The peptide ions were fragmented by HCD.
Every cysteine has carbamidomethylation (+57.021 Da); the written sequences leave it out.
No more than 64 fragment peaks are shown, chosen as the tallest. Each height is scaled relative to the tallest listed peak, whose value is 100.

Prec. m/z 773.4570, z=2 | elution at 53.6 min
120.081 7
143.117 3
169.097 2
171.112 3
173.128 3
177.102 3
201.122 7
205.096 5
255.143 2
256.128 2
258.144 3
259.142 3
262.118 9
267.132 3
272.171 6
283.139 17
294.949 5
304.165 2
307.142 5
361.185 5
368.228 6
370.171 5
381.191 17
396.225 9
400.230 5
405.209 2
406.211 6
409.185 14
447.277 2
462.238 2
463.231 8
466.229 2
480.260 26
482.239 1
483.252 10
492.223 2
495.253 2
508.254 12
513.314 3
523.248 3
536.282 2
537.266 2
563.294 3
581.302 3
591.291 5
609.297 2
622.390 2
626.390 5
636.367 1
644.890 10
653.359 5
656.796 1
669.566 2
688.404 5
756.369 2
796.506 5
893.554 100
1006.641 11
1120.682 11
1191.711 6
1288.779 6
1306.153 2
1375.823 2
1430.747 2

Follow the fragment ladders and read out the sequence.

The precursor at m/z 773.4570 with charge 2+ has a neutral mass of 1544.899 Da.

Here is the y series, read from the C-terminus and starting from water plus a proton (19.018):
y2 272.171: +253.153 = a gap, perhaps P + R
y3 400.230: +128.059 = Q
y4 513.314: +113.084 = L/I
y5 626.390: +113.076 = L/I
y7 796.506: +170.116 = a gap, perhaps A + V, or G + L/I
y8 893.554: +97.048 = P
y9 1006.641: +113.087 = L/I
y10 1120.682: +114.041 = N
y11 1191.711: +71.029 = A
y12 1288.779: +97.068 = P
Beyond the last y ion, up to the whole peptide (MH+): 257.13 = a gap, perhaps A + W, or E + K

Here is the b series, read from the N-terminus and starting from a proton (1.007):
b2 171.112: +170.105 = a gap, perhaps A + V, or G + L/I
b3 258.144: +87.032 = S
b(n) 653.359: +395.215 = a gap, left open

Putting the steps together: (170.105 Da)SPANLP(170.116 Da)LLQ(253.153 Da). This is not a full sequence. Leu and Ile weigh the same, so both are written L.

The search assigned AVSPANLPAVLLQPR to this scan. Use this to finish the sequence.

170.105 Da is AV, whose residues add up to 170.106.
170.116 Da is AV, whose residues add up to 170.106.
253.153 Da is PR, whose residues add up to 253.154.
Whole peptide: calculated 1544.904 Da, measured 1544.899.

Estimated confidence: high, 99%
Fragment annotation: 272.171 = y2 | 400.230 = y3 | 513.314 = y4 | 626.390 = y5 | 796.506 = y7 | 893.554 = y8 | 447.277 = y8++ | 1006.641 = y9 | 1120.682 = y10 | 1191.711 = y11 | 1288.779 = y12 | 644.890 = y12++ | 688.404 = y13++ | 171.112 = b2 | 258.144 = b3 | 653.359 = b7 | 255.143 = y2-NH3 | 523.248 = b6-NH3 | 143.117 = a2 | 169.097 = PA internal | 256.128 = SPA internal | 283.139 = PAN internal | 370.171 = SPAN internal | 396.225 = PANL internal | 622.390 = PAVLLQ internal